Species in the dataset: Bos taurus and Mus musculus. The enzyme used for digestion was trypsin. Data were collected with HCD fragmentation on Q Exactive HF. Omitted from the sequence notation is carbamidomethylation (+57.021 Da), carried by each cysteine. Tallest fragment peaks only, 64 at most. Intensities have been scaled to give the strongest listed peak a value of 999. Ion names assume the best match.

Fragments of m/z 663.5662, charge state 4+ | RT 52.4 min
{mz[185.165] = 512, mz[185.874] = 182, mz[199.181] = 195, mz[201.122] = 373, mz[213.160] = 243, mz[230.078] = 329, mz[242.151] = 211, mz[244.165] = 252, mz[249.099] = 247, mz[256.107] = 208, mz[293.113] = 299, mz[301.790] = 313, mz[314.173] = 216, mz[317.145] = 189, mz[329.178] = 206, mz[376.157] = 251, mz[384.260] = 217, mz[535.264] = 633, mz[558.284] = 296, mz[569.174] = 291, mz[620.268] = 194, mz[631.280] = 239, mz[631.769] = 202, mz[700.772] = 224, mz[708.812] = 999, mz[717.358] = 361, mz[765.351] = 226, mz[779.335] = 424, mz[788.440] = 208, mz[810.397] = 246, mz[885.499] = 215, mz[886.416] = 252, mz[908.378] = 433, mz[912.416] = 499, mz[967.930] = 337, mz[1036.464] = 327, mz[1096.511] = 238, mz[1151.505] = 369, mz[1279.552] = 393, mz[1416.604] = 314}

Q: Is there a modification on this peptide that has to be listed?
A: Modifications to report: none.

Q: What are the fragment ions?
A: int SI at 201.122; int IQ at 242.151; int EY at 293.113; y4 at 535.264; y10-18^2 at 631.280; y10-17^2 at 631.769; y11^2 at 708.812; b6 at 717.358; y12^2 at 765.351; y6 at 779.335; y14^2 at 886.416; y7 at 908.378; y15^2 at 967.930; y8 at 1036.464; y17^2 at 1096.511; y9 at 1151.505; y10 at 1279.552; y11 at 1416.604

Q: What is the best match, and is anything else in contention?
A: {"KMSIQEYELIHQDKEDESCLR": 0.99}

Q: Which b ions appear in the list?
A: b6.

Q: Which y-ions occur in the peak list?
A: y4, y6, y7, y8, y9, y10, y11, y12, y14, y15 and y17.

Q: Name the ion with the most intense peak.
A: The ion observed at m/z 708.812 is y11^2. It represents the last 11 residues (HQDKEDESCLR), charge 2+.